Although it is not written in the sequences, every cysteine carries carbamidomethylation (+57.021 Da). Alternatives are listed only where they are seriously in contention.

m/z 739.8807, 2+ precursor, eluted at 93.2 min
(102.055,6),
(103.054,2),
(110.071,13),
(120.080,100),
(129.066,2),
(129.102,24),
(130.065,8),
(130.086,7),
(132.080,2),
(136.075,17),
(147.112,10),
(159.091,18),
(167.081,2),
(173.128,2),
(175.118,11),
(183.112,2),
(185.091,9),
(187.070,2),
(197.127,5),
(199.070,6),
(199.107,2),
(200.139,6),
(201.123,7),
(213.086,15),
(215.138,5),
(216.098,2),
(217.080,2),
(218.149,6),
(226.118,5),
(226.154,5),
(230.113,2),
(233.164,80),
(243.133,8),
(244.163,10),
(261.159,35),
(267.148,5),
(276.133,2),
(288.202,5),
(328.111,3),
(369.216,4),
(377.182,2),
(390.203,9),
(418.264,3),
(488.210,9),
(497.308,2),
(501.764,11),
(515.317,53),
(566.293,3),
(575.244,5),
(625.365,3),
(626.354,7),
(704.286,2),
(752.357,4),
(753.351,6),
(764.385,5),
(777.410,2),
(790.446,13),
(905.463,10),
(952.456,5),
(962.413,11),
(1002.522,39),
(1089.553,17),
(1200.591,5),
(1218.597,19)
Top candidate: FLESPDFQPSLAK (very high)
Theoretical neutral mass: 1477.7453 Da | Explained intensity: 76% | Bonds covered: 9 of 12 | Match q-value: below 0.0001 | Protein match: Serine/threonine protein phosphatase 2A regulatory subunit (MEDL_34113, A0A8S3SV87) | Location: 157-169 | Measured neutral mass: 1477.747 Da | Order not fixed by the main ion series: F1-L2, F7-Q8, S10-L11
Fragment matches:
(102.055,6) Imm-E,
(103.054,2) ?,
(110.071,13) ?,
(120.080,100) Imm-F,
(129.066,2) ?,
(129.102,24) y1-18,
(130.065,8) ?,
(130.086,7) y1-17,
(132.080,2) ?,
(136.075,17) ?,
(147.112,10) y1,
(159.091,18) ?,
(167.081,2) int(SP-18),
(173.128,2) ?,
(175.118,11) ?,
(183.112,2) ?,
(185.091,9) int(SP),
(187.070,2) ?,
(197.127,5) ?,
(199.070,6) int(ES-18),
(199.107,2) ?,
(200.139,6) y2-18,
(201.123,7) y2-17,
(213.086,15) int(PD),
(215.138,5) int(LE-28),
(216.098,2) ?,
(217.080,2) int(ES),
(218.149,6) y2,
(226.118,5) int(QP),
(226.154,5) ?,
(230.113,2) ?,
(233.164,80) a2,
(243.133,8) int(LE),
(244.163,10) ?,
(261.159,35) b2,
(267.148,5) ?,
(276.133,2) int(FQ),
(288.202,5) ?,
(328.111,3) ?,
(369.216,4) ?,
(377.182,2) ?,
(390.203,9) b3,
(418.264,3) y4,
(488.210,9) int(PDFQ),
(497.308,2) y5-18,
(501.764,11) y9^2+,
(515.317,53) y5,
(566.293,3) ?,
(575.244,5) ?,
(625.365,3) y6-18,
(626.354,7) y6-17,
(704.286,2) ?,
(752.357,4) ?,
(753.351,6) ?,
(764.385,5) ?,
(777.410,2) ?,
(790.446,13) y7,
(905.463,10) y8,
(952.456,5) ?,
(962.413,11) ?,
(1002.522,39) y9,
(1089.553,17) y10,
(1200.591,5) y11-18,
(1218.597,19) y11

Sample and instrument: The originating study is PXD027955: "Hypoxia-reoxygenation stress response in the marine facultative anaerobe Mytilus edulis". Organism: Mytilus edulis. Experimental condition: material: digestive gland mitochondria; extract: phosphoprotein enrichment; treatment: normoxic control. Protease used: trypsin. Measurements were performed with Q Exactive as the instrument.